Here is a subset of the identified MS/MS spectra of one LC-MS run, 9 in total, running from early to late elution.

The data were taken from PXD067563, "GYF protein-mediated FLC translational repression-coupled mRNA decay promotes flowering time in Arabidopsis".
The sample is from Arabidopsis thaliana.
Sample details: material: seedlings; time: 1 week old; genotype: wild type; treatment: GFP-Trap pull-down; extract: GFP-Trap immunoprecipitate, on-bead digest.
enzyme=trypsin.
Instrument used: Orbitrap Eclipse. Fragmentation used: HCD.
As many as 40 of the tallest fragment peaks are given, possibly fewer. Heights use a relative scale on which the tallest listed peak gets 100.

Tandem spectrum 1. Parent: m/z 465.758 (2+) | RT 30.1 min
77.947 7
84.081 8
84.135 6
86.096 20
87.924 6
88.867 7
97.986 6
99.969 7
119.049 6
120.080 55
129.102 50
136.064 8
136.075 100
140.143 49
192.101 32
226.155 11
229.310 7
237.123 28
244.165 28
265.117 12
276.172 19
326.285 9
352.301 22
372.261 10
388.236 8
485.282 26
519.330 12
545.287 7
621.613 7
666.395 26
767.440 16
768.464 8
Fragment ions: 244.165 [y2 +PK] | 372.261 [y3 +K] | 519.330 [y4 +F] | 666.395 [y5 +F] | 767.440 [y6 +T] | 265.117 [b2 +YT] | 129.102 [y1-H2O] | 226.155 [y2-H2O] | 237.123 [a2] | 276.172 [internal FK] | 84.081 [imm(K-NH3)] | 120.080 [imm(F)] | 136.075 [imm(Y)]
Best match: YTFFKPK (almost certain, 99%)

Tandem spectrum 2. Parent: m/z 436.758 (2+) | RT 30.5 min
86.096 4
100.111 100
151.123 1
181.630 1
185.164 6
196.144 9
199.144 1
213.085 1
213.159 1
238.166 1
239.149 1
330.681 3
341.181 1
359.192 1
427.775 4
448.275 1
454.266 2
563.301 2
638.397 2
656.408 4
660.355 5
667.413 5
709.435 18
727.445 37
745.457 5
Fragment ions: 448.275 [y4] | 563.301 [y5 +D] | 660.355 [y6 +P] | 330.681 [y6 2+] | 213.159 [b2 +LV] | 185.164 [a2] | 86.096 [imm(L/I)]
Best match: LVPDLSTK (highly likely, 90%)

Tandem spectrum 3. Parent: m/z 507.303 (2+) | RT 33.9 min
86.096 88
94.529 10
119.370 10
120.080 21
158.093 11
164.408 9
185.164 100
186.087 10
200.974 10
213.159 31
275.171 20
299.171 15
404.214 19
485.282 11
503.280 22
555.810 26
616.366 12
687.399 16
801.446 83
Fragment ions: 275.171 [y3 +AGK] | 404.214 [y4 +E] | 503.280 [y5 +V] | 616.366 [y6 +L] | 687.399 [y7 +A] | 801.446 [y8 +N] | 213.159 [b2 +LV] | 185.164 [a2] | 158.093 [internal NA-CO] | 186.087 [internal NA] | 299.171 [internal NAL] | 86.096 [imm(L/I)]
Best match: LVNALVEAGK (almost certain, 99%)

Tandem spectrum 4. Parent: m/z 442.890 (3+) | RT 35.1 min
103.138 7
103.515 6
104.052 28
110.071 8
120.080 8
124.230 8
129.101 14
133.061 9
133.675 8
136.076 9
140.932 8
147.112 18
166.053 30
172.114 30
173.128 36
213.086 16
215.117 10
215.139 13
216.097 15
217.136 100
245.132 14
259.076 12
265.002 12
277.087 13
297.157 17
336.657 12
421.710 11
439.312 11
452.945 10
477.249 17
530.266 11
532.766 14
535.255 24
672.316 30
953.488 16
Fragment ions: 147.112 [y1 +K] | 535.255 [y5] | 672.316 [y6 +H] | 336.657 [y6 2+] | 953.488 [y9 +PAI] | 477.249 [y9 2+] | 245.132 [b2 +MI] | 129.101 [y1-H2O] | 532.766 [y10-H2O 2+] | 217.136 [a2] | 104.052 [imm(M)] | 110.071 [imm(H)]
Best match: MIEPAIHAMADK (highly likely, 90%)

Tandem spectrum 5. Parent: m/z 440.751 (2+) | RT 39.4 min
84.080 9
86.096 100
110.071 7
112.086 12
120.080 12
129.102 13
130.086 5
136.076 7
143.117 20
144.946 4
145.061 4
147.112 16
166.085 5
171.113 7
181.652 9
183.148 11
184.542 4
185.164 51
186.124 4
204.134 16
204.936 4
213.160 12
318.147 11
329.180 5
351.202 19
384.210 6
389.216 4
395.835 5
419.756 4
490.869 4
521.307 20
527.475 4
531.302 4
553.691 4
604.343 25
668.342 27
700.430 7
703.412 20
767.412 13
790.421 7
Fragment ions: 147.112 [y1 +K] | 204.134 [y2 +G] | 351.202 [y3 +F] | 521.307 [y5 +GL] | 668.342 [y6 +M[Oxidation]] | 767.412 [y7 +V] | 384.210 [y7 2+] | 213.160 [b2 +IV] | 129.102 [y1-H2O] | 130.086 [y1-NH3] | 186.124 [y2-H2O] | 604.343 [y6-CH4SO] | 703.412 [y7-CH4SO] | 185.164 [a2] | 143.117 [internal GL-CO] | 171.113 [internal GL] | 318.147 [internal M[Oxidation]GL] | 84.080 [imm(K-NH3)] | 86.096 [imm(L/I)] | 120.080 [imm(F)]
Best match: IVM[Oxidation]GLFGK (almost certain, 99%)

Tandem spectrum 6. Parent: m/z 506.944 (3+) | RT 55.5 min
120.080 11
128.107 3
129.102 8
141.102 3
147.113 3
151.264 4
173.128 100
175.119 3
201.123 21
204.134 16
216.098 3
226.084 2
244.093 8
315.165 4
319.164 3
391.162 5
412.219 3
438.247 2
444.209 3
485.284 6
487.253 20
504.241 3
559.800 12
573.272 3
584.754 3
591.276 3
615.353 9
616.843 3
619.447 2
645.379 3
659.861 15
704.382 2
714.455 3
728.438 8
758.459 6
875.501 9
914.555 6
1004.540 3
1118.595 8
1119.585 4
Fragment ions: 147.113 [y1 +K] | 204.134 [y2 +G] | 319.164 [y3 +D] | 487.253 [y5 +PA] | 615.353 [y6 +K] | 728.438 [y7 +L] | 875.501 [y8 +F] | 438.247 [y8 2+] | 1004.540 [y9 +E] | 1118.595 [y10 +N] | 559.800 [y10 2+] | 659.861 [y12 2+ +SI] | 201.123 [b2 +SL] | 129.102 [y1-H2O] | 173.128 [a2] | 216.098 [internal NE-CO] | 226.084 [internal NE-H2O] | 244.093 [internal NE] | 315.165 [internal SIN] | 391.162 [internal NEF] | 412.219 [internal KPAD] | 444.209 [internal SINE] | 120.080 [imm(F)]
Best match: SLSINEFLKPADGK (almost certain, 99%)

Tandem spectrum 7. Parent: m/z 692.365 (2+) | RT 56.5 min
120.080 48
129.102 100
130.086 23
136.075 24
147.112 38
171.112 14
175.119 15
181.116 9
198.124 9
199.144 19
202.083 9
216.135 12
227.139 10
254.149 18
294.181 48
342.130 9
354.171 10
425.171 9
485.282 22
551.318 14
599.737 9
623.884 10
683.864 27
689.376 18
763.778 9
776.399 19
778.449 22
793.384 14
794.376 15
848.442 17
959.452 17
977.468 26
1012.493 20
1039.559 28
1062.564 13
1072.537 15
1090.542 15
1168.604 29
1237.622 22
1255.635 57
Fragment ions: 147.112 [y1 +K] | 294.181 [y2 +F] | 551.318 [y5 +GSL] | 778.449 [y8 +GGL] | 1039.559 [y11 +GGF] | 1168.604 [y12 +E] | 1255.635 [y13 +S] | 216.135 [b2 +KS] | 977.468 [b11] | 1090.542 [b12 +L] | 1237.622 [b13 +F] | 129.102 [y1-H2O] | 130.086 [y1-NH3] | 198.124 [b2-H2O] | 959.452 [b11-H2O] | 1072.537 [b12-H2O] | 1062.564 [a12] | 171.112 [internal GL] | 120.080 [imm(F)]
Best match: KSEGGFGGLGSLFK (almost certain, 99%)

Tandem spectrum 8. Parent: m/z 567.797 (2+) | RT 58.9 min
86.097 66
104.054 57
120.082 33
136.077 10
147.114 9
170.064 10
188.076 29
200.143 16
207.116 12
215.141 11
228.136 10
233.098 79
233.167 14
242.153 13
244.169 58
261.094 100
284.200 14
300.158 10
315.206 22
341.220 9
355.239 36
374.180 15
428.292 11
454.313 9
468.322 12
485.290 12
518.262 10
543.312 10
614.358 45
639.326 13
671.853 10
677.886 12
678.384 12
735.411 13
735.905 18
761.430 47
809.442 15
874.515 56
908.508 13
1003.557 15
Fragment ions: 147.114 [y1 +K] | 244.169 [y2 +P] | 315.206 [y3 +A] | 428.292 [y4 +I] | 614.358 [y6 +AD] | 761.430 [y7 +F] | 874.515 [y8 +L] | 1003.557 [y9 +E] | 261.094 [b2 +ME] | 374.180 [b3 +L] | 233.098 [a2] | 300.158 [internal ADI] | 86.097 [imm(L/I)] | 104.054 [imm(M)] | 120.082 [imm(F)]
Best match: MELFADIAPK (almost certain, 99%)

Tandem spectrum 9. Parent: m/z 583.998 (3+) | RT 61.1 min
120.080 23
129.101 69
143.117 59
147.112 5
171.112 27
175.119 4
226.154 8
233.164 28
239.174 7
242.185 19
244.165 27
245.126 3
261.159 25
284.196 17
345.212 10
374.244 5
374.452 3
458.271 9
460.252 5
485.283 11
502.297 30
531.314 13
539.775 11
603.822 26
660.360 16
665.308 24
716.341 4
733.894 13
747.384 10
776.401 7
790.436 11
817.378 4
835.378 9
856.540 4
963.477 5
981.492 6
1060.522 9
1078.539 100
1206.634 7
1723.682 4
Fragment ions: 147.112 [y1 +K] | 244.165 [y2 +P] | 345.212 [y3 +T] | 531.314 [y5 +SV] | 660.360 [y6 +E] | 747.384 [y7 +S] | 981.492 [y9 +SF] | 1078.539 [y10 +P] | 539.775 [y10 2+] | 1206.634 [y11 +K] | 603.822 [y11 2+] | 733.894 [y13 2+ +FL] | 790.436 [y14 2+ +L] | 171.112 [b2 +GL] | 284.196 [b3 +L] | 856.540 [b8] | 502.297 [b9 2+ +F] | 129.101 [y1-H2O] | 226.154 [y2-H2O] | 963.477 [y9-H2O] | 1060.522 [y10-H2O] | 143.117 [a2] | 233.164 [internal LF-CO] | 242.185 [internal LK] | 261.159 [internal LF] | 374.244 [internal LLF] | 460.252 [internal KPSF] | 120.080 [imm(F)]
Best match: GLLFLKPSFSESVTPK (almost certain, 99%)